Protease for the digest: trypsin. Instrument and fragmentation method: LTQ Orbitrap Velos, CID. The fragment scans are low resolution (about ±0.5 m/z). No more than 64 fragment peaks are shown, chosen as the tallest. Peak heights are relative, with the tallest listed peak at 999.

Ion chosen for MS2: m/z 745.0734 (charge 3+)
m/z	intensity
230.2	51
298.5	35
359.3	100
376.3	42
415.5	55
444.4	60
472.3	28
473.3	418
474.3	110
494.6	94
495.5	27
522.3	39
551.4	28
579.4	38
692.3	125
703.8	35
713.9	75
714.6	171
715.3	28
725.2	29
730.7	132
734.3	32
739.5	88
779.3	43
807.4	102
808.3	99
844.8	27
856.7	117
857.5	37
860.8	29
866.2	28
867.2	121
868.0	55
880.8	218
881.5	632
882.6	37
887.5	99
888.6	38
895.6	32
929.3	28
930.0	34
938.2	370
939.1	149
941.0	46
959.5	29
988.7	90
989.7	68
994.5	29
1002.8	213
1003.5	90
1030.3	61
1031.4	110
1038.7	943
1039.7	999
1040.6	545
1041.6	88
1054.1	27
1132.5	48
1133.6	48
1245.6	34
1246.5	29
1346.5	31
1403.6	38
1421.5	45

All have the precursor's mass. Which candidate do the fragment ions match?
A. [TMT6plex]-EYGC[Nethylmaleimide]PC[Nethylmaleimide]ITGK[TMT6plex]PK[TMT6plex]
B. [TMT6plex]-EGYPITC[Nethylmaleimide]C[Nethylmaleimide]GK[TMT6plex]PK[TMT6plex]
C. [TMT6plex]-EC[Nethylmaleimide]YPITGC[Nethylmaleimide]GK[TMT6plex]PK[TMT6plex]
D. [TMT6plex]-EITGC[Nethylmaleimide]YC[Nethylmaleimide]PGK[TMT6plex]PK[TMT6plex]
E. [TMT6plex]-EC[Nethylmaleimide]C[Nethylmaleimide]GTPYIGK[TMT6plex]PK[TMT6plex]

Selected: A, [TMT6plex]-EYGC[Nethylmaleimide]PC[Nethylmaleimide]ITGK[TMT6plex]PK[TMT6plex].

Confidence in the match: 0.99
Explained peaks: 359.3 b(1) or y(1)-NH3 | 376.3 y(1) | 473.3 y(2) | 474.3 y(2) isotope | 522.3 b(2) | 579.4 b(3) | 713.9 y(8) 2+ | 739.5 p-H2O 3+ | 807.4 b(4) | 856.7 y(10) 2+ | 880.8 b(10) 2+ | 887.5 y(4) | 888.6 y(4) isotope | 938.2 y(11) 2+ | 988.7 y(5) | 989.7 y(5) isotope | 1132.5 b(6) | 1245.6 b(7) | 1246.5 b(7) isotope | 1346.5 b(8) | 1403.6 b(9)